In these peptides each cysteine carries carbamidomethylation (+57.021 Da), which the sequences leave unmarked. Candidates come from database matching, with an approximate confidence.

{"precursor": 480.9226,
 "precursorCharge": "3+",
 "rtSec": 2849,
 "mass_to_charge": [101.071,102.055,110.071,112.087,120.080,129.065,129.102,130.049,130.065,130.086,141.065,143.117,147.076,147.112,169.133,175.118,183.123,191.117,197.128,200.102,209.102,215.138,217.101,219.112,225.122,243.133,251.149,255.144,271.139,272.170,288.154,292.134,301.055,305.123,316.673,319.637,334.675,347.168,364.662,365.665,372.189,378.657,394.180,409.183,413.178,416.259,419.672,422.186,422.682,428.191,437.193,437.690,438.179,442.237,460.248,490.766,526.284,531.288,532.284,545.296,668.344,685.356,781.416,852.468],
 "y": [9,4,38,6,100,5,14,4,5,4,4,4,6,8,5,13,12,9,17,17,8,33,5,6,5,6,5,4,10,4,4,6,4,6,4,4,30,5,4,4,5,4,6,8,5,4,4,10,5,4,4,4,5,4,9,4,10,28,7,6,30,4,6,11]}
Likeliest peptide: ELFAQAIHATSPR
Estimated confidence: firm, 99%
Other contenders: nothing close
Molecular formula: C64H101N19O19
Calculated monoisotopic mass: 1439.7521 Da
Mass error: -4.3 ppm
Explained intensity: 66%
Cleavages seen: 9 of 12
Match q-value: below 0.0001
Protein match: Sigma-54 dependent DNA-binding response regulator (NITMOv2_0987, A0A0K2G992)
Species: Nitrospira moscoviensis
Fragment assignments: 101.071 = imm(Q); 102.055 = a1; 110.071 = imm(H); 112.087 = imm(R-NH3); 120.080 = imm(F); 175.118 = y1; 191.117 = int FA-CO; 200.102 = int AQ; 209.102 = int HA; 215.138 = a2; 219.112 = int FA; 225.122 = b2-H2O; 243.133 = b2; 251.149 = int IH; 255.144 = y2-NH3; 271.139 = int AQA; 272.170 = y2; 334.675 = y6²⁺; 347.168 = int FAQ; 372.189 = b3-H2O; 442.237 = y4-H2O; 460.248 = y4; 490.766 = y9²⁺; 526.284 = y10²⁺; 531.288 = y5; 668.344 = y6; 852.468 = y8

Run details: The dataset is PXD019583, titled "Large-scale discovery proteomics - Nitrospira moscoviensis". Sample: Nitrospira moscoviensis. Experimental condition: run type: fraction series; strain: M-1; genome: NZ_CP011801.1; material: cells; medium: NOB mineral salts medium with nitrite; setting: membrane bioreactor, steady state; extract: soluble protein fraction, high pH reversed-phase fractionated; fraction: high pH fraction 6. Proteins were proteolysed with trypsin. What were the spectra measured on? Q Exactive.